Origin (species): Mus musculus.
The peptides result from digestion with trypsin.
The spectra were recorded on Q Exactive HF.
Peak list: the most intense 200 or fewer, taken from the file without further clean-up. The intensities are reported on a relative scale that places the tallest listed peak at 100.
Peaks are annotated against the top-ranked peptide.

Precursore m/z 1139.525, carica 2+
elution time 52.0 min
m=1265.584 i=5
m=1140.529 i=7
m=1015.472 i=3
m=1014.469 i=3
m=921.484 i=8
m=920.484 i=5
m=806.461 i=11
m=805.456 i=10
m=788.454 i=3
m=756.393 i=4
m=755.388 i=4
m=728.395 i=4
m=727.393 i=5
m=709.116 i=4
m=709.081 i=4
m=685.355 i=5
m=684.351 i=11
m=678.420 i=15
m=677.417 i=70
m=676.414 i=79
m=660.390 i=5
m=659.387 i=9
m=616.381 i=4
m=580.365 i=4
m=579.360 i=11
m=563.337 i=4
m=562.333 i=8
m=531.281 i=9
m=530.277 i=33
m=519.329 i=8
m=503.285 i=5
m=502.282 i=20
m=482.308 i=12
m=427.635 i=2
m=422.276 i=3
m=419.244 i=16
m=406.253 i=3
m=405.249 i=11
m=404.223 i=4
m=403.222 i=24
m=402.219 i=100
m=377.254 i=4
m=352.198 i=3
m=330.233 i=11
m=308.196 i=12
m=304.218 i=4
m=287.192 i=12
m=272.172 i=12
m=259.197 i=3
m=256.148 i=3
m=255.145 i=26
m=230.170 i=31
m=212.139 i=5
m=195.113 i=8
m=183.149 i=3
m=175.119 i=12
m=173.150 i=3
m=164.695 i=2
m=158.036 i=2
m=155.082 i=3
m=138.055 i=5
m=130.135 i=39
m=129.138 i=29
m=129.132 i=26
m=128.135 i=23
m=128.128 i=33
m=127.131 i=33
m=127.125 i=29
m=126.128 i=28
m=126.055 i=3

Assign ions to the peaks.
ion	m/z
tag reporter	126.128
tag reporter	127.125
tag reporter	127.131
tag reporter	128.128
tag reporter	128.135
tag reporter	129.132
tag reporter	129.138
tag reporter	130.135
int. PG	155.082
y1	175.119
int. PP	195.113
intact tag	230.170
y2-NH3	255.145
y2-NH3 M+1	256.148
a1	259.197
y2	272.172
b1	287.192
int. PPL	308.196
b2	402.219
b2 M+1	403.222
b2 M+2	404.223
int. PPPL	405.249
int. PPPL M+1	406.253
y4	482.308
a3	502.282
a3 M+1	503.285
b3	530.277
b3 M+1	531.281
y5-NH3	562.333
y5-NH3 M+1	563.337
y5	579.360
y5 M+1	580.365
y6-NH3	659.387
y6-NH3 M+1	660.390
y6	676.414
y6 M+1	677.417
y6 M+2	678.420
b5	684.351
b5 M+1	685.355
a6	727.393
a6 M+1	728.395
b6	755.388
b6 M+1	756.393
y7	805.456
y8	920.484
b9	1014.469
b9 M+1	1015.472

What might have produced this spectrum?
(tmt)-GDQPGASGDNDDDEPPPLPR [99%]